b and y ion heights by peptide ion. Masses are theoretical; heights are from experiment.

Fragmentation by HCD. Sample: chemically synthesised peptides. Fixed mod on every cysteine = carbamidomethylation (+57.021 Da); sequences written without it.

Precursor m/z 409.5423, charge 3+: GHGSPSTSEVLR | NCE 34
	(175.119, 100%) [y1]
	(195.088, 36%) [b2]
	(218.601, 6%) [b5^2]
	(252.109, 11%) [b3]
	(288.203, 20%) [y2]
	(339.141, 29%) [b4]
	(387.271, 28%) [y3]
	(436.194, 4%) [b5]
	(516.314, 25%) [y4]
	(523.226, 8%) [b6]
	(603.346, 27%) [y5]
	(704.394, 6%) [y6]

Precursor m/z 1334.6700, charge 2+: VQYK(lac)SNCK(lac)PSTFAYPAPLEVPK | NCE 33
	(147.113, 14%) [y1]
	(228.134, 72%) [b2]
	(244.166, 73%) [y2]
	(343.234, 10%) [y3]
	(391.198, 30%) [b3]
	(472.277, 8%) [y4]
	(591.314, 20%) [b4]
	(682.413, 45%) [y6]
	(792.389, 13%) [b6]
	(850.503, 100%) [y8]
	(1013.567, 31%) [y9]
	(1084.604, 19%) [y10]
	(1231.672, 9%) [y11]
	(1516.805, 54%) [y14]

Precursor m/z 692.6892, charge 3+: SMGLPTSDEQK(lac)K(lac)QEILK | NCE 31
	(147.113, 33%) [y1]
	(187.144, 3%) [y3^2]
	(219.080, 36%) [b2]
	(260.197, 28%) [y2]
	(276.101, 100%) [b3]
	(373.281, 13%) [y3]
	(389.185, 22%) [b4]
	(486.238, 1%) [b5]
	(502.324, 13%) [y4]
	(515.811, 4%) [y7^2]
	(579.840, 2%) [y8^2]
	(587.286, 3%) [b6]
	(630.382, 25%) [y5]
	(644.361, 1%) [y9^2]
	(701.875, 1%) [y10^2]
	(745.391, 2%) [y11^2]
	(789.345, 1%) [b8]
	(795.915, 5%) [y12^2]
	(830.498, 32%) [y6]
	(844.441, 46%) [y13^2]
	(852.393, 1%) [b14^2]
	(900.983, 1%) [y14^2]
	(918.387, 3%) [b9]
	(929.494, 2%) [y15^2]
	(965.477, 2%) [b16^2]
	(1030.614, 15%) [y7]
	(1046.446, 2%) [b10]
	(1158.673, 4%) [y8]
	(1246.562, 1%) [b11]
	(1287.715, 5%) [y9]
	(1402.742, 2%) [y10]
	(1489.774, 8%) [y11]
	(1590.822, 3%) [y12]
	(1687.875, 1%) [y13]

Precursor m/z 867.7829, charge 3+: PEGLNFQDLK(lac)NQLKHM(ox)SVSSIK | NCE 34
	(147.113, 41%) [y1]
	(227.103, 35%) [b2]
	(260.197, 7%) [y2]
	(284.124, 7%) [b3]
	(347.229, 30%) [y3]
	(516.779, 13%) [y9^2]
	(573.321, 28%) [y10^2]
	(728.857, 10%) [b12^2]
	(786.378, 11%) [b7]
	(1032.551, 95%) [y9]
	(1128.060, 46%) [b19^2]
	(1145.635, 100%) [y10]
	(1214.605, 24%) [b10]
	(1228.118, 24%) [b21^2]
	(1456.707, 34%) [b12]
	(1569.791, 11%) [b13]

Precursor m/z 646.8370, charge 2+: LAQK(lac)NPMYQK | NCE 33
	(147.113, 100%) [y1]
	(185.128, 47%) [b2]
	(275.171, 10%) [y2]
	(313.187, 38%) [b3]
	(438.235, 30%) [y3]
	(666.328, 67%) [y5]
	(780.371, 30%) [y6]
	(980.487, 50%) [y7]

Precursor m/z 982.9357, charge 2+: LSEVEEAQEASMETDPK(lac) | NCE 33
	(201.123, 8%) [b2]
	(330.166, 63%) [b3]
	(429.234, 31%) [b4]
	(558.277, 17%) [b5]
	(687.320, 13%) [b6]
	(1173.527, 29%) [b11]
	(1278.552, 100%) [y11]
	(1407.594, 98%) [y12]
	(1536.637, 98%) [y13]

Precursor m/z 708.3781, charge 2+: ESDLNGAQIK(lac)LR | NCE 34
	(175.119, 42%) [y1]
	(217.082, 5%) [b2]
	(288.203, 16%) [y2]
	(332.109, 29%) [b3]
	(445.193, 2%) [b4]
	(488.319, 41%) [y3]
	(559.236, 2%) [b5]
	(601.403, 34%) [y4]
	(729.462, 47%) [y5]
	(800.499, 27%) [y6]
	(857.520, 100%) [y7]

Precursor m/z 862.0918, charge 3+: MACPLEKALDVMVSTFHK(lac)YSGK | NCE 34
	(147.113, 67%) [y1]
	(204.134, 24%) [y2]
	(291.166, 44%) [y3]
	(454.230, 52%) [y4]
	(520.264, 30%) [y8^2]
	(654.346, 69%) [y5]
	(791.405, 52%) [y6]
	(938.473, 30%) [y7]
	(1039.521, 42%) [y8]
	(1126.553, 100%) [y9]
	(1225.621, 33%) [y10]